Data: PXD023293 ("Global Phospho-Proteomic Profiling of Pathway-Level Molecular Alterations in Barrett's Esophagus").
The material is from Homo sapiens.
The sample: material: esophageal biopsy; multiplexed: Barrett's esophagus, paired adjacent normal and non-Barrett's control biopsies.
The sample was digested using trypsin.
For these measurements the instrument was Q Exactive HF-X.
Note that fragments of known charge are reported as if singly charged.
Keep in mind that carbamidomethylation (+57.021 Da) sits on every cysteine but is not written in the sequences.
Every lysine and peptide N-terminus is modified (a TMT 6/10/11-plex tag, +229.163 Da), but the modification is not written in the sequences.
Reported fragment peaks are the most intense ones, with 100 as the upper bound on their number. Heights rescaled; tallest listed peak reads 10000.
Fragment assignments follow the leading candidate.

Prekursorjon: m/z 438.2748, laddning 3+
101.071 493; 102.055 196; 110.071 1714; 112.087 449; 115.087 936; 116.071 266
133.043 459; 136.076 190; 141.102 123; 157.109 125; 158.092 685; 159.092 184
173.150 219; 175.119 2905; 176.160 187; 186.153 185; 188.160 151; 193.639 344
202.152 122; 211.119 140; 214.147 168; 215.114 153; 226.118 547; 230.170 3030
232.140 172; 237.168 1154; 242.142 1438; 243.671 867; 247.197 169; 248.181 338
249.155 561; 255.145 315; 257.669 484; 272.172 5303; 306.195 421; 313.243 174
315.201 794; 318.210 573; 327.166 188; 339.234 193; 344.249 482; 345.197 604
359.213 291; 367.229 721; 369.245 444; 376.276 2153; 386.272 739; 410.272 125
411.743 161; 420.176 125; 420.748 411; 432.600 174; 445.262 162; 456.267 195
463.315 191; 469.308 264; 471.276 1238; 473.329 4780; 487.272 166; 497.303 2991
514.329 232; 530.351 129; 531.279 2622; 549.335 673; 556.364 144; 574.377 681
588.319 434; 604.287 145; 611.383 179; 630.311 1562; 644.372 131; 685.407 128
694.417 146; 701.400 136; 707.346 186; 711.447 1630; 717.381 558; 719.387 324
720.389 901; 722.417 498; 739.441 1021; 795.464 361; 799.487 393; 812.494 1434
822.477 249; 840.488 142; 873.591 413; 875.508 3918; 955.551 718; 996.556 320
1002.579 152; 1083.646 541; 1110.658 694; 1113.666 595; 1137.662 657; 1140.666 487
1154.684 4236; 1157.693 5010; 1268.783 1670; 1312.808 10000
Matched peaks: 101.071: immonium Q | 112.087: immonium R-NH3 | 193.639: b1^2 | 230.170: whole tag | 237.168: y2^2 | 249.155: b2-NH3^2 | 257.669: b2^2 | 306.195: b3^2 | 327.166: int PQT | 376.276: y1 | 386.272: b1 | 411.743: b5-H2O^2 | 420.748: b5^2 | 432.600: prec-NH3^3 | 473.329: y2 | 497.303: b2-NH3 | 514.329: b2 | 556.364: y3-H2O | 574.377: y3 | 611.383: b3 | 685.407: y4-NH3 | 711.447: a4 | 722.417: b4-NH3 | 739.441: b4 | 799.487: y5 | 812.494: a5 | 822.477: b5-H2O | 840.488: b5 | 1312.808: prec
Shortlist: {"RQPQTPK": "secure, 98%"}
Mods: only the fixed ones
Elemental formula: C52[13C]8H103N15[15N]2O15
Monoisotopic mass: 1311.8029 Da
Precursor mass error: -0.2 ppm
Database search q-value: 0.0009
From protein: Proliferation marker protein Ki-67 (MKI67, P46013)
Protein positions: 2422-2428
Protein's organism: Homo sapiens
Stretches of unproven order: none